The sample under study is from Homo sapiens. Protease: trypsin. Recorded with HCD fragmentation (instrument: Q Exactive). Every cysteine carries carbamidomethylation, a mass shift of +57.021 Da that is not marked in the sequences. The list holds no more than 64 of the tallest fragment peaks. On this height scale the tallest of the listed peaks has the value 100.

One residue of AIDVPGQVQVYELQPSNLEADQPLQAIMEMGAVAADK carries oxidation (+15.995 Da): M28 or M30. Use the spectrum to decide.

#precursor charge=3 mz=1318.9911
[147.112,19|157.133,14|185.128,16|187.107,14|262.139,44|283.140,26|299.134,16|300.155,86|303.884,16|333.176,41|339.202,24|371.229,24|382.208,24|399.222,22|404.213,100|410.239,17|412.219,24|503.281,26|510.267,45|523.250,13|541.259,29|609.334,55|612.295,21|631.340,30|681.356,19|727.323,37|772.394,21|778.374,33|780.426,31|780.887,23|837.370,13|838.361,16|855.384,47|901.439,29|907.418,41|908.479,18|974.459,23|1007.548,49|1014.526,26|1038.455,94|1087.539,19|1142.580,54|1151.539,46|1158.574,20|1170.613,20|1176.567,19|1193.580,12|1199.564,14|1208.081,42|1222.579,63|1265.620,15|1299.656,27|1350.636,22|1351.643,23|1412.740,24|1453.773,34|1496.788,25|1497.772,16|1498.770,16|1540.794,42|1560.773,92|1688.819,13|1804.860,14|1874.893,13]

There is a fit between y8 at 778.374 and y9 at 907.418 and M30, and none between y8 at 778.374 and y9 at 907.418 and M28. M30 is the modified position, so the peptide reads AIDVPGQVQVYELQPSNLEADQPLQAIMEM[Oxidation]GAVAADK.

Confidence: almost certain
Fragment matches:
147.112,y1
157.133,a2
185.128,b2
262.139,y2
283.140,internal PGQ
299.134,internal PSN
300.155,b3
333.176,y3
339.202,internal LQP
371.229,a4
382.208,internal VPGQ
399.222,b4
404.213,y4
410.239,internal PLQA
412.219,internal PSNL
503.281,y5
510.267,internal PGQVQ
541.259,internal PSNLE
609.334,internal PGQVQV
612.295,internal PSNLEA
631.340,y7
681.356,b7
778.374,y8
780.426,b8
780.887,y15^2+
907.418,y9
908.479,b9
974.459,y10-CH4SO
1007.548,b10
1038.455,y10
1087.539,y11-CH4SO
1151.539,y11
1158.574,y12-CH4SO
1170.613,b11
1199.564,y23-NH3^2+
1208.081,y23^2+
1222.579,y12
1299.656,b12
1350.636,y13
1351.643,y13 M+1
1412.740,b13
1540.794,b14
1560.773,y15
1688.819,y16
1874.893,y18